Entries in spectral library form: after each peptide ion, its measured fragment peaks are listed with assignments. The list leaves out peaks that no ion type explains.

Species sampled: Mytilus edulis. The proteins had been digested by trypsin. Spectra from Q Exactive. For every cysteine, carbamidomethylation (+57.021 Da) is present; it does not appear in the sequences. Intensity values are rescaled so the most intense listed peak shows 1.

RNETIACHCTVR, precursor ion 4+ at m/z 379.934
110.072 <0.591>[H immonium] 112.087 <0.122>[R-NH3 immonium] 133.043 <0.148>[C(cam) immonium] 157.108 <0.075>[y1-H2O] 158.093 <0.078>[y1-NH3]
175.119 <0.312>[y1] 204.080 <0.088>[AC-CO internal] 232.075 <0.070>[AC internal] 242.119 <0.067>[b4-H2O 2+] 254.125 <0.136>[b2-NH3]
270.102 <0.061>[CH-CO internal] 271.151 <0.574>[b2] 274.187 <0.089>[y2] 298.097 <0.223>[CH internal] 336.666 <0.635>[y5 2+]
372.198 <0.459>[a3] 375.235 <0.232>[y3] 400.193 <0.558>[b3] 407.675 <0.101>[y6-H2O 2+] 408.168 <0.168>[y6-NH3 2+]
416.681 <0.342>[y6 2+] 452.200 <0.499>[y7 2+] 473.247 <0.182>[a4] 483.231 <0.310>[b4-H2O] 501.241 <0.495>[b4]
508.744 <0.099>[y8 2+] 518.239 <0.070>[y4-NH3] 535.266 <1.000>[y4] 672.324 <0.782>[y5] 832.354 <0.225>[y6]
903.389 <0.173>[y7]
Estimated confidence: 99%

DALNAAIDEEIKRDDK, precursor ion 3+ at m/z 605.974
129.102 <0.317>[y1-H2O] 130.086 <0.116>[y1-NH3] 147.113 <0.229>[y1] 157.133 <0.211>[AL-CO internal] 158.092 <0.175>[NA-CO internal]
159.076 <0.932>[a2] 185.128 <0.114>[AL internal] 186.087 <0.382>[NA internal] 187.071 <0.658>[b2] 228.133 <0.277>[LN internal]
257.123 <0.349>[NAA internal] 262.139 <0.281>[y2] 299.170 <0.207>[ALN internal] 300.152 <0.258>[b3] 370.206 <0.139>[ALNA internal]
485.235 <0.152>[b5] 515.255 <0.124>[y4-H2O] 516.768 <0.135>[y8 2+] 533.267 <0.289>[y4] 574.282 <0.304>[y9 2+]
630.824 <0.407>[y10 2+] 657.334 <0.145>[y11-H2O 2+] 661.365 <0.371>[y5] 666.343 <0.539>[y11 2+] 701.860 <0.591>[y12 2+]
750.366 <0.359>[y13-NH3 2+] 758.883 <0.671>[y13 2+] 774.444 <0.415>[y6] 806.427 <0.152>[y14-H2O 2+] 806.908 <0.125>[y14-NH3 2+]
815.424 <0.211>[y14 2+] 903.493 <0.355>[y7] 1014.511 <0.122>[y8-H2O] 1015.501 <0.130>[y8-NH3] 1032.527 <0.521>[y8]
1129.543 <0.199>[y9-H2O] 1147.557 <1.000>[y9] 1260.647 <0.439>[y10]
Estimated confidence: 99%

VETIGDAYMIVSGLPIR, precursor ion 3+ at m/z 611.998
136.075 <0.133>[Y immonium] 175.118 <0.111>[y1] 183.148 <0.091>[LP-CO internal] 201.122 <0.138>[a2] 211.143 <0.072>[LP internal]
229.118 <0.132>[b2] 235.107 <0.024>[AY internal] 244.092 <0.021>[GDA internal] 258.144 <0.022>[SGL internal] 271.176 <0.021>[y2-NH3]
312.154 <0.084>[b3-H2O] 330.161 <0.053>[b3] 366.146 <0.019>[AYM internal] 368.227 <0.227>[y3-NH3] 385.254 <0.229>[y3]
387.189 <0.018>[TIGD internal] 407.157 <0.020>[GDAY internal] 498.339 <0.072>[y4] 555.361 <0.369>[y5] 597.289 <0.025>[b6-H2O]
642.392 <1.000>[y6] 668.323 <0.027>[b7-H2O] 686.331 <0.074>[b7] 741.459 <0.820>[y7] 831.392 <0.124>[b8-H2O]
849.394 <0.087>[b8] 854.540 <0.270>[y8] 962.422 <0.090>[b9-H2O] 980.437 <0.037>[b9] 985.585 <0.133>[y9]
Estimated confidence: 99%

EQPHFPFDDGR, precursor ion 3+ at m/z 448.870
102.055 <0.208>[a1] 110.071 <0.357>[H immonium] 112.087 <0.054>[R-NH3 immonium] 120.081 <0.689>[F immonium] 158.092 <0.109>[y1-NH3]
175.118 <0.202>[y1] 207.124 <0.189>[PH-CO internal] 215.113 <0.052>[y2-NH3] 232.140 <0.858>[y2] 235.118 <1.000>[PH internal]
240.097 <0.206>[b2-H2O] 257.138 <0.143>[HF-CO internal] 258.108 <0.051>[b2] 285.134 <0.132>[HF internal] 347.167 <0.416>[y3]
353.661 <0.048>[y6 2+] 382.188 <0.159>[PHF internal] 462.194 <0.407>[y4] 474.208 <0.226>[b4-H2O] 609.260 <0.212>[y5]
621.276 <0.261>[b5-H2O] 689.288 <0.039>[y6-NH3] 706.314 <0.636>[y6] 853.383 <0.280>[y7] 990.435 <0.039>[y8]
Estimated confidence: 99%

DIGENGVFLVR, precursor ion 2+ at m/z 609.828
86.097 <0.621>[L/I immonium] 87.055 <0.038>[N immonium] 88.039 <0.043>[a1] 102.055 <0.053>[E immonium] 120.081 <0.220>[F immonium]
159.076 <0.046>[GE-CO internal] 175.119 <0.215>[y1] 185.165 <0.058>[LV-CO internal] 187.071 <0.064>[GE internal] 201.123 <1.000>[a2]
213.159 <0.039>[LV internal] 229.118 <0.223>[b2] 274.186 <0.052>[y2] 286.139 <0.069>[b3] 387.271 <0.055>[y3]
534.339 <0.219>[y4] 616.378 <0.064>[y5-NH3] 633.411 <0.072>[y5] 690.429 <0.194>[y6] 787.443 <0.033>[y7-NH3]
804.471 <0.286>[y7] 933.519 <0.070>[y8] 972.526 <0.032>[y9-H2O] 973.513 <0.078>[y9-NH3] 990.535 <0.613>[y9]
Estimated confidence: 99%

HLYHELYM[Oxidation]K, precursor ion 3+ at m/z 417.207
102.055 <0.194>[E immonium] 110.071 <1.000>[H immonium] 129.102 <0.420>[y1-H2O] 130.086 <0.201>[y1-NH3] 136.075 <0.357>[Y immonium]
147.112 <0.172>[y1] 215.138 <0.100>[EL-CO internal] 223.155 <0.138>[a2] 230.149 <0.083>[y2-CH4SO] 243.133 <0.055>[EL internal]
251.149 <0.230>[b2] 273.134 <0.036>[YH-CO internal] 276.139 <0.154>[b4 2+] 294.146 <0.064>[y2] 301.129 <0.059>[YH internal]
340.660 <0.201>[b5 2+] 393.212 <0.076>[y3-CH4SO] 395.870 <0.049>[p-CH4SO 3+] 396.202 <0.264>[b3-H2O] 414.213 <0.151>[b3]
457.211 <0.044>[y3] 543.255 <0.052>[LYHE internal] 551.271 <0.083>[b4] 635.336 <0.046>[y5-CH4SO] 680.312 <0.088>[b5]
793.398 <0.037>[b6]
Estimated confidence: 99%